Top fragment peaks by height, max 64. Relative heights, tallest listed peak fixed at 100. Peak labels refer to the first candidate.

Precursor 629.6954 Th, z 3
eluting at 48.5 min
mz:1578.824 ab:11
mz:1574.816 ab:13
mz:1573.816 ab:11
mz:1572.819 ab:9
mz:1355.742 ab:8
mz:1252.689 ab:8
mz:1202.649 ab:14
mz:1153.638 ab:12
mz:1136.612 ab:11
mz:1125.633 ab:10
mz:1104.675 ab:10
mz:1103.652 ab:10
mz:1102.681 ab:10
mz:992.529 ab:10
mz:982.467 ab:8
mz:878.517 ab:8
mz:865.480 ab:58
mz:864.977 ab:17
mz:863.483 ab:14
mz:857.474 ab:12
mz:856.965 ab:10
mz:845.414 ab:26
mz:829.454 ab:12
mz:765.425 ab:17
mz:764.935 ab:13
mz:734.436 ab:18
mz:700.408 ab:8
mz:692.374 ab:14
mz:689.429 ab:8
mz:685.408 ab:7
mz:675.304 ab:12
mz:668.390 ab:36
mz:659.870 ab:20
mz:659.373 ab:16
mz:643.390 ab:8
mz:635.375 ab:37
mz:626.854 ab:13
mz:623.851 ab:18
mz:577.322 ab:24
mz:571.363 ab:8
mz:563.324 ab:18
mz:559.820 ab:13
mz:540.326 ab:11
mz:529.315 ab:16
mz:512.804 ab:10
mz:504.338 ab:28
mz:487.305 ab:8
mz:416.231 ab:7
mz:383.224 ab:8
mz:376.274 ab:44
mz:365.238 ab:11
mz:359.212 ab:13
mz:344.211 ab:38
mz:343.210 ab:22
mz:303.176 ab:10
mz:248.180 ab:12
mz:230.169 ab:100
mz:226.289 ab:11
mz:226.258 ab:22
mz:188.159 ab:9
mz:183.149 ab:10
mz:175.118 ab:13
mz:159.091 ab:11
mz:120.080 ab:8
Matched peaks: [(230.169, "intact tag"), (343.210, "b4^2"), (359.212, "b1"), (376.274, "y1"), (383.224, "b5-NH3^2"), (416.231, "b2"), (487.305, "y2-NH3"), (504.338, "y2"), (512.804, "b7^2"), (529.315, "b3"), (577.322, "b8^2"), (626.854, "b9^2"), (635.375, "y3"), (668.390, "b4-NH3"), (685.408, "b4"), (692.374, "b10^2"), (734.436, "y4"), (764.935, "y11^2"), (863.483, "y5"), (878.517, "b6-NH3"), (992.529, "y6"), (1125.633, "a8"), (1136.612, "b8-NH3"), (1153.638, "b8"), (1202.649, "y8"), (1252.689, "b9")]
Sequence: (+229.16)-EGLRPLEEVMQK(+229.16) (prob. 99%)
Monoisotopic mass: 1886.0701 Da | Intensity explained: 48% | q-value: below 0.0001 | Protein match: tRNA-dihydrouridine(20) synthase [NAD(P)+]-like (DUS2, Q9NX74) | Residues: 255-266 | Observed mass: 1886.064 Da

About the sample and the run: The material is from Homo sapiens. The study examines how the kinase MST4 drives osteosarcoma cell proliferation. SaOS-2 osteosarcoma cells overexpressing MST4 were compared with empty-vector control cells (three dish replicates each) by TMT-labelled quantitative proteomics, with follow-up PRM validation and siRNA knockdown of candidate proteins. The sample: strain: SaOS-2; material: osteosarcoma cells; tmt mix: MST4 overexpression and empty vector control, three replicates each. Proteins were digested with trypsin. The peptide ions were fragmented by HCD; the mass spectrometer was Orbitrap Fusion.